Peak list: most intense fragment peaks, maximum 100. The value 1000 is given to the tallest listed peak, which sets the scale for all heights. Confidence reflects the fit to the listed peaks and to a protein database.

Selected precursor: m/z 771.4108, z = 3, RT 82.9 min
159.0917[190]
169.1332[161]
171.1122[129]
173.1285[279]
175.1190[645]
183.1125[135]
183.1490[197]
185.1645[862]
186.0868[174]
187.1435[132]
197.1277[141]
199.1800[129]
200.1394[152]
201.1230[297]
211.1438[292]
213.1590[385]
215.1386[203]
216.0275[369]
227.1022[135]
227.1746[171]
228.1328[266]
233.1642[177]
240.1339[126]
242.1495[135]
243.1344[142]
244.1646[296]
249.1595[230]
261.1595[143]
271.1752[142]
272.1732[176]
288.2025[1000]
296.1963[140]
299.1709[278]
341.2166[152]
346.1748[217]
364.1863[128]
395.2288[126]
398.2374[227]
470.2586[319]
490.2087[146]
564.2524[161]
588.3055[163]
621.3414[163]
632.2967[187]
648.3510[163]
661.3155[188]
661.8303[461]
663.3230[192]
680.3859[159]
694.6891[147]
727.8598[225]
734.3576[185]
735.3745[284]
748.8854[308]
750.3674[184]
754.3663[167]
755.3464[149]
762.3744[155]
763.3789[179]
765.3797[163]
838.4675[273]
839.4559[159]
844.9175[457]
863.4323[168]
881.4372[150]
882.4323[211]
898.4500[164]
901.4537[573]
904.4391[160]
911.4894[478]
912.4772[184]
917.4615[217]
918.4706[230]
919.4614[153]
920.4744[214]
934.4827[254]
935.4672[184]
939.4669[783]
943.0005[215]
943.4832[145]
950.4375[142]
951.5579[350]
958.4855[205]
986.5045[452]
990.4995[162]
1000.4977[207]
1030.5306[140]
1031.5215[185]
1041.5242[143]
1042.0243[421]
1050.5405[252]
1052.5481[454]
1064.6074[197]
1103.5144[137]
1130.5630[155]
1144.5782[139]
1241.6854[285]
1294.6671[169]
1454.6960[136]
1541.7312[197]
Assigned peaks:
175.1190 y1
288.2025 y2
588.3055 y5
735.3745 y6
882.4323 y7
939.4669 y8
1052.5481 y9
1294.6671 y12
1454.6960 y13
727.8598 y13 2+
1541.7312 y14
844.9175 y15 2+
901.4537 y16 2+
986.5045 y18 2+
1050.5405 y19 2+
213.1590 b2
341.2166 b3
398.2374 b4
271.1752 y2-NH3
762.3744 y14-H2O 2+
1041.5242 y19-H2O 2+
1042.0243 y19-NH3 2+
918.4706 b17-NH3 2+
185.1645 a2
299.1709 internal QGI
ID: LVQGILFSC(cam)GGKIGFFQGDIR
Reliability: confident
Formula: C106H166N28O28S | Matched intensity: 38% | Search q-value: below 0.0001 | Protein's organism: Mus musculus | Observed mass: 2311.211 Da

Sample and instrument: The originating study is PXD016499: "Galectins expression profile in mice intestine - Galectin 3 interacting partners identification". The sample is from Mus musculus. Protease: trypsin. The spectra were recorded with HCD fragmentation.